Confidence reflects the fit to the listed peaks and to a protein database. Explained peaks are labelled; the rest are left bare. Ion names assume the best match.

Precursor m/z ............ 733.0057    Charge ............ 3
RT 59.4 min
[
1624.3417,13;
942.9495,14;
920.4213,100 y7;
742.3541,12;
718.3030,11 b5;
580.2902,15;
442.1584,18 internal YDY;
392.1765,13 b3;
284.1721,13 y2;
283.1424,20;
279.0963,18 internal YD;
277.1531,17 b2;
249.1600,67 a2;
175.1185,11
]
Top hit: IYDYYLQNGFPNYDFHK (90%)
PTMs: none | Chemical formula: C106H137N23O29 | Theoretical neutral mass: 2195.9953 Da | Matched intensity: 75% | Bond coverage: 5 of 16 | Source protein: ER-localized J domain-containing protein 5 (ERJ5, P43613) | Position in protein: 103-119 | Neutral mass: 2195.995 Da | Order not shown by the fragments: I1-Y2, L6-F10, P11-F15, H16-K17

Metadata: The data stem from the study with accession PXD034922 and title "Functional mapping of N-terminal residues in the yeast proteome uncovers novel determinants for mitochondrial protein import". Taxonomy: Saccharomyces cerevisiae. Sample conditions: strain: BY4741; material: cells; genotype: ARD1-protein A tagged; treatment: bait Ard1p (NatA); extract: IgG affinity purification of translating ribosomes (sel-TRAP). Protease for the digest: trypsin. Spectra were recorded on Q Exactive using HCD fragmentation.